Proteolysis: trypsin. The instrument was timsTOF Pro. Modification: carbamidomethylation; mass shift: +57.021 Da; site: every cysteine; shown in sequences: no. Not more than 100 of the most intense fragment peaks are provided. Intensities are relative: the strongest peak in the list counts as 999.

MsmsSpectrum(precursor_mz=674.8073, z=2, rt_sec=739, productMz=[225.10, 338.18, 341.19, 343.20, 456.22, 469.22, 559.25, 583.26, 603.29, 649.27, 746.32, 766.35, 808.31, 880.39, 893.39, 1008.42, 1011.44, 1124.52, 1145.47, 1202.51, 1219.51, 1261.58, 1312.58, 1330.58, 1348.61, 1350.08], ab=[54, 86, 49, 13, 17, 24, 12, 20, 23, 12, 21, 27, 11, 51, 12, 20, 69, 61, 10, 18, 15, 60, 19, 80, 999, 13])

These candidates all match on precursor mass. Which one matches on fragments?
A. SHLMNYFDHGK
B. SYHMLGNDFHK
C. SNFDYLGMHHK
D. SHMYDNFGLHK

Candidate A. Matches (b and y ions) = 17 for A, 2 for B, 2 for C and 4 for D.

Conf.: 0.99
Fragment ions: 225.10 -> b2, 338.18 -> b3, 341.19 -> y3, 456.22 -> y4, 469.22 -> b4, 583.26 -> b5, 603.29 -> y5, 746.32 -> b6, 766.35 -> y6, 880.39 -> y7, 893.39 -> b7, 1008.42 -> b8, 1011.44 -> y8, 1124.52 -> y9, 1145.47 -> b9, 1202.51 -> b10, 1261.58 -> y10, 1348.61 -> precursor